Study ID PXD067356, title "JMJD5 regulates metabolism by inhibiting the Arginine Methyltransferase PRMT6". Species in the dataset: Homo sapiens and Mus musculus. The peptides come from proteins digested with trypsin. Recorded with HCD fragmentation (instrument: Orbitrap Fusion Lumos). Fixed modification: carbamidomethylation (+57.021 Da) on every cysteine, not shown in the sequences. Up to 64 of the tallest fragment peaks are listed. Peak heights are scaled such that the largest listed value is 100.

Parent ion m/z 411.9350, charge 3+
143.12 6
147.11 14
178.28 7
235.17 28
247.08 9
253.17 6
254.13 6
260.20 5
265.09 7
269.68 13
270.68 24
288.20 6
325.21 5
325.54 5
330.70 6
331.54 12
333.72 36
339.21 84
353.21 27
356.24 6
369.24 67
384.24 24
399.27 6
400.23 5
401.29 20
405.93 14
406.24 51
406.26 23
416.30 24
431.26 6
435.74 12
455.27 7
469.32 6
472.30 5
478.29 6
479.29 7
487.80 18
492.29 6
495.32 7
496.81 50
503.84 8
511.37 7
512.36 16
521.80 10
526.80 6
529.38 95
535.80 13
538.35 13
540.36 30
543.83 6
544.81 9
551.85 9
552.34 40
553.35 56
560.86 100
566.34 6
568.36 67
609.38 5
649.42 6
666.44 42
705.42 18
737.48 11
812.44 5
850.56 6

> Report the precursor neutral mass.
1232.783 Da, where the mass equals 3 times (m/z − 1.00728).

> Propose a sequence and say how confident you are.
LNRLAHIRLK
Probability: 0.99

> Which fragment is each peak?
147.11 -> y1 | 260.20 -> y2 | 325.21 -> y5-NH3 2+ | 333.72 -> y5 2+ | 353.21 -> b6 2+ | 356.24 -> a3 | 384.24 -> b3 | 399.27 -> y3-NH3 | 405.93 -> precursor-H2O 3+ | 406.26 -> precursor-NH3 3+ | 416.30 -> y3 | 455.27 -> int. NRLA | 478.29 -> int. RLAH | 479.29 -> b8-NH3 2+ | 487.80 -> b8 2+ | 495.32 -> y8-NH3 2+ | 503.84 -> y8 2+ | 511.37 -> y4-H2O | 512.36 -> y4-NH3 | 529.38 -> y4 | 540.36 -> a5 | 552.34 -> y9-NH3 2+ | 560.86 -> y9 2+ | 568.36 -> b5 | 649.42 -> y5-NH3 | 666.44 -> y5 | 705.42 -> b6 | 737.48 -> y6 | 850.56 -> y7

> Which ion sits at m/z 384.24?
At m/z 384.24: b3, corresponding to the first 3 residues (LNR), charge 1+.

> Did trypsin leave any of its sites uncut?
Cleavage did not occur after R3 and R8; the total is 2.